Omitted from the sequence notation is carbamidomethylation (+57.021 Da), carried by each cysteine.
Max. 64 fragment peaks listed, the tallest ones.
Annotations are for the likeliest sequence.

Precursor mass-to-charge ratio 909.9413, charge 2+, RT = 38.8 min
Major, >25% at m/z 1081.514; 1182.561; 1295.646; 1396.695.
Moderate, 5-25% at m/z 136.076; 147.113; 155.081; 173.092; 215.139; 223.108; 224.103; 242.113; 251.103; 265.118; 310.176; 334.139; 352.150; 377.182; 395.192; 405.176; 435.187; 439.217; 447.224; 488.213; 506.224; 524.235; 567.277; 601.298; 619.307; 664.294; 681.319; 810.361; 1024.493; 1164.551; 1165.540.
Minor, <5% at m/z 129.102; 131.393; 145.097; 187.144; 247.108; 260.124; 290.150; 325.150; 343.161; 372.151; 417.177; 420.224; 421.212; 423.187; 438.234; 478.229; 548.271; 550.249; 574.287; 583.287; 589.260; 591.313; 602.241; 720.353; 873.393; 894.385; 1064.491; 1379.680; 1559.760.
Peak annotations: 147.113 y1, 310.176 y2, 439.217 y3, 567.277 y4, 681.319 y5, 810.361 y6, 1024.493 y8, 1081.514 y9, 1182.561 y10, 1295.646 y11, 1396.695 y12, 1559.760 y13, 173.092 b2, 260.124 b3, 423.187 b4, 524.235 b5, 129.102 y1-H2O, 421.212 y3-H2O, 550.249 y4-NH3, 664.294 y5-NH3, 894.385 y7-NH3, 1064.491 y9-NH3, 1164.551 y10-H2O, 1165.540 y10-NH3, 155.081 b2-H2O, 242.113 b3-H2O, 405.176 b4-H2O, 506.224 b5-H2O, 619.307 b6-H2O, 720.353 b7-H2O, 145.097 a2, 395.192 a4, 187.144 internal-TI-CO, 215.139 internal-TI, 223.108 internal-SY-CO, 247.108 internal-YT-H2O, 251.103 internal-SY, 265.118 internal-YT, 334.139 internal-TSY-H2O, 352.150 internal-TSY, 372.151 internal-ENQ, 136.076 immonium Y
Hits:
#1 ATSYTITGLTENQEYK, 0.99
Backbone bonds with an ion: 13 of 15 | Protein: Titin (TTN, Q8WZ42) | Organism: Homo sapiens | Observed mass: 1817.868 Da

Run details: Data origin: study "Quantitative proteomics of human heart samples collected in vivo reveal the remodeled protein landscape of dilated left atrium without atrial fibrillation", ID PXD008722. The sample material stems from Homo sapiens. Sample details: material: right atrium biopsy; clinical group: mitral valve regurgitation; fraction: 9. Digestion was done with trypsin. The fragmentation method was HCD, and the measurements were made on Q Exactive.